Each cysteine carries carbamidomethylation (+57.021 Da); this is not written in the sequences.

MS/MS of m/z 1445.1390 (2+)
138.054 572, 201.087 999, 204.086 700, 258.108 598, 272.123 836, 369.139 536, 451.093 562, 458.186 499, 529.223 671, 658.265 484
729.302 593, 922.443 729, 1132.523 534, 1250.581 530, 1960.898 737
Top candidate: EAAAEGEAAEPGSPTAAEGEAASAASSTSSPK
Match confidence: high, 90%
Modified residues: none | Chemical formula: C116H185N33O53 | Monoisotopic mass: 2888.2795 Da | Precursor mass error: -5.6 ppm | Intensity explained: 64% | Backbone bonds with an ion: 8 of 31 | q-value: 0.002 | Protein's organism: Equus caballus | Observed mass: 2888.263 Da | Residues the ladder does not order: E1-A2, A4-G6, A9-E10, P11-E18, G19-A22, S23-K32
Peak annotations: 201.09 b2, 258.11 int. AEG, 272.12 b3, 529.22 b6, 658.27 b7, 729.30 b8, 922.44 y10, 1250.58 y14, 1960.90 y22

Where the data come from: The sample comes from Equus caballus. Proteins were subjected to digestion with trypsin. What were the spectra measured on? Q Exactive.